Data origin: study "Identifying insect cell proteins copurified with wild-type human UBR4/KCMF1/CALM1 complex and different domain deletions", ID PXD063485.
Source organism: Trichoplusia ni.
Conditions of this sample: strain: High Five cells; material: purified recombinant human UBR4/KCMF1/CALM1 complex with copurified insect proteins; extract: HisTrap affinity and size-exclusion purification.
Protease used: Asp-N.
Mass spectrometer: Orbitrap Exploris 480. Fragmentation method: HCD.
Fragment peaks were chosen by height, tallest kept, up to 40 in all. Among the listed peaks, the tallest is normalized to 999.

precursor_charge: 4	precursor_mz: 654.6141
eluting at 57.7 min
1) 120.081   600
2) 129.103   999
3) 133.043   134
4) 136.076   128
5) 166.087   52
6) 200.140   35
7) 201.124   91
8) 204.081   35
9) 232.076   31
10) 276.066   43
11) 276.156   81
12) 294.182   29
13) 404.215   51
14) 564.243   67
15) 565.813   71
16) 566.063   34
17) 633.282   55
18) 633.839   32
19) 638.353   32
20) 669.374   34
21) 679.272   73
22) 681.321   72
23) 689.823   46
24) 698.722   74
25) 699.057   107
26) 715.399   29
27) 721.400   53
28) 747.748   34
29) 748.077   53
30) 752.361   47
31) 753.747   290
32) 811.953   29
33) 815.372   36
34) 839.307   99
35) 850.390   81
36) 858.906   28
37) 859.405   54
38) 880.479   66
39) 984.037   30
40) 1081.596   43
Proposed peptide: DLKPPEKNDLKTDKIEIKSEKF
Confidence: probable, 90%
Modifications: none | Elemental formula: C117H195N29O38 | Explained intensity: 35% | Bond coverage: 8 of 21 | Protein: Uncharacterized protein LOC113496134 (LOC113496134, A0A7E5VRY9) | Organism: Trichoplusia ni
Assignments: {"Imm-F": 120.081, "y19+++": 753.747, "a2+": 201.124, "int(PPEKND)": 681.321, "y7+": 880.479, "y18+++": 721.400, "y1+": 166.087, "y18++": 1081.596, "y11++": 669.374, "y5+": 638.353, "y2+": 294.182, "b14++": 811.953}